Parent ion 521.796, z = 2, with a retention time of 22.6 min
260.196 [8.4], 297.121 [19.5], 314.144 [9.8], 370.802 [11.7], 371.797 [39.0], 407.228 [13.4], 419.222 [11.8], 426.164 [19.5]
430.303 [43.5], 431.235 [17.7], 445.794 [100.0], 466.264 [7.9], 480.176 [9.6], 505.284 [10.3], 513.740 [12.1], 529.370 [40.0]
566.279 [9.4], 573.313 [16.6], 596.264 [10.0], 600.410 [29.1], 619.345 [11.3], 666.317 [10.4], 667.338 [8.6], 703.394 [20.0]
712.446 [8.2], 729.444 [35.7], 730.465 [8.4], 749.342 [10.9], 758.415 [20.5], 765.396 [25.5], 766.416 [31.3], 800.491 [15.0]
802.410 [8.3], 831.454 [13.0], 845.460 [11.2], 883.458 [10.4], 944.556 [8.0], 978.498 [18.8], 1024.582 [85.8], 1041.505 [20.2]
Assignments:
260.196: y2
297.121: b3-NH3
314.144: b3
426.164: b4-NH3
430.303: y4
529.370: y5
596.264: b6-NH3
600.410: y6
666.317: b7-H2O
729.444: y7
765.396: b8-H2O
800.491: y8
Candidate: QNAEAVAVLK (secure)
Modified residues: none | Monoisotopic mass: 1041.5819 Da | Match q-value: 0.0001 | Protein match: Chitooligosaccharide deacetylase (BruAb1_0523, Q57EM1) | Organism: Brucella abortus | Precursor neutral mass: 1041.577 Da | Order not shown by the fragments: Q1-N2, A7-V8, L9-K10

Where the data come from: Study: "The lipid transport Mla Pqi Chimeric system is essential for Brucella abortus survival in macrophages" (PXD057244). The sample derives from Brucella abortus. Conditions of this sample: material: cell lysate; extract: Strep-tag affinity pull-down of MpcA (MagStrep XT beads). Cleaved with trypsin. Data acquired on timsTOF Pro.